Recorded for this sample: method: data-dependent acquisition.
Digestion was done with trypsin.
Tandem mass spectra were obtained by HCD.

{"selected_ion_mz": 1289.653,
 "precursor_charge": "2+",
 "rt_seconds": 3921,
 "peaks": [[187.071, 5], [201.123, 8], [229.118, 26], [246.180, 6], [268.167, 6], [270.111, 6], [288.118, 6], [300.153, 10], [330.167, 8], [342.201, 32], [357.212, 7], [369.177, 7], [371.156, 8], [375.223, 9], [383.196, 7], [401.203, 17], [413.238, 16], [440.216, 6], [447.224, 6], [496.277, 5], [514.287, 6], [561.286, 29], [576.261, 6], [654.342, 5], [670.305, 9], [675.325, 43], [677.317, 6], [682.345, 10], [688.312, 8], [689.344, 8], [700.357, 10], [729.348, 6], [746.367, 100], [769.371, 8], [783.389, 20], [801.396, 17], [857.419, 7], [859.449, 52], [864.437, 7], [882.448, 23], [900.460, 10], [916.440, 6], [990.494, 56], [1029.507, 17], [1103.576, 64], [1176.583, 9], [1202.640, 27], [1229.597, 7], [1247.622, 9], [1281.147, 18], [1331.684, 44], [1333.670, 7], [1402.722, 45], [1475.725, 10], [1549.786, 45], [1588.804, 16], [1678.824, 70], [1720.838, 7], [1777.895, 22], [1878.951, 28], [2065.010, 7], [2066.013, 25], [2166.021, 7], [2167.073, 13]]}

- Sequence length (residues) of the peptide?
  The peptide has 24 residues.

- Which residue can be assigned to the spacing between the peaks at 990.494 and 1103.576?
  Gap 113.082: leucine or isoleucine (L/I), residue mass 113.084.

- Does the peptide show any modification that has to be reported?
  No, there is none to report.

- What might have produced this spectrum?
    LDIATGETVEFAEVLMIANGEEVK (99%)

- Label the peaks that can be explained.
  187.071 → internal GE
201.123 → a2+
229.118 → b2+
246.180 → y2+
288.118 → internal TGE
300.153 → internal DIA
330.167 → internal ETV
342.201 → b3+
357.212 → y3-H2O+
375.223 → y3+
401.203 → internal DIAT
413.238 → b4+
447.224 → internal VEFA
496.277 → b5-H2O+
514.287 → b5+
561.286 → y5+
675.325 → y6+
682.345 → b7-H2O+
700.357 → b7+
729.348 → y7-NH3+
746.367 → y7+
783.389 → b8-H2O+
801.396 → b8+
859.449 → y8+
882.448 → b9-H2O+
900.460 → b9+
990.494 → y9+
1029.507 → b10+
1103.576 → y10+
1176.583 → b11+
1202.640 → y11+
1229.597 → b12-H2O+
1247.622 → b12+
1281.147 → parent-NH3++
1331.684 → y12+
1402.722 → y13+
1475.725 → b14+
1549.786 → y14+
1588.804 → b15+
1678.824 → y15+
1777.895 → y16+
1878.951 → y17+
2065.010 → y19+

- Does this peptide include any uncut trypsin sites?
  No.

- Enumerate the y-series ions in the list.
  y2, y3, y5, y6, y7, y8, y9, y10, y11, y12, y13, y14, y15, y16, y17 and y19.

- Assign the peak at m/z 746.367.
  Assignment for m/z 746.367: y7+, i.e. the last 7 residues (ANGEEVK), charge 1+.